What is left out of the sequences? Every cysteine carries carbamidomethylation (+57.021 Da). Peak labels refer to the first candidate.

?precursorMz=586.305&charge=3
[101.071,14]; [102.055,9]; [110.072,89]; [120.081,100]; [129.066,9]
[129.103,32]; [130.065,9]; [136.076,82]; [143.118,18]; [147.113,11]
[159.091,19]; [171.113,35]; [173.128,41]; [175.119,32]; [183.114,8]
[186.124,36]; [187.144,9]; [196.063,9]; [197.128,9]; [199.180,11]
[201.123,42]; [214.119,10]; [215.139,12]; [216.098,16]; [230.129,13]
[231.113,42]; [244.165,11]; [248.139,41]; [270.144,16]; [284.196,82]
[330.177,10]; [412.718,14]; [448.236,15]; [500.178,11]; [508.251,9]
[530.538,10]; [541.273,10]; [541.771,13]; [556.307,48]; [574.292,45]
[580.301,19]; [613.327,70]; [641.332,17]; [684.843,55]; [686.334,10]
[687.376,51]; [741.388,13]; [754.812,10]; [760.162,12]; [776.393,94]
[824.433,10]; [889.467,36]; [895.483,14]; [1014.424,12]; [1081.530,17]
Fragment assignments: [(120.081, "imm. F"), (110.072, "imm. H"), (684.843, "y13++"), (687.376, "y6"), (574.292, "y5"), (248.139, "a2"), (175.119, "y1"), (580.301, "precursor-H2O+++"), (641.332, "y12++"), (1081.530, "y10"), (448.236, "y8++"), (412.718, "y7++"), (101.071, "a1"), (895.483, "y8"), (741.388, "y14++"), (541.771, "y10++ 13C"), (541.273, "y10++"), (824.433, "y7"), (102.055, "imm. E")]
Possible peptides:
- QFISSLADAHIEVGNR: 99%
Share of listed intensity explained: 39% | Bonds covered: 9 of 15 | Protein's organism: Mus musculus | Observed mass: 1755.893 Da

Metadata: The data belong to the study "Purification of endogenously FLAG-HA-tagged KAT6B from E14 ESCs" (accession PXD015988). The sample material stems from Mus musculus. Sample details: strain: E14 embryonic stem cells; material: nuclear extract; genotype: endogenous N-terminal FLAG-HA-tagged Kat6b; treatment: FLAG affinity purification, bait KAT6B; extract: anti-FLAG pull-down eluate, in-gel trypsin digest. The digest was prepared with trypsin. Mass spectrometer Orbitrap Fusion Lumos, fragmentation HCD.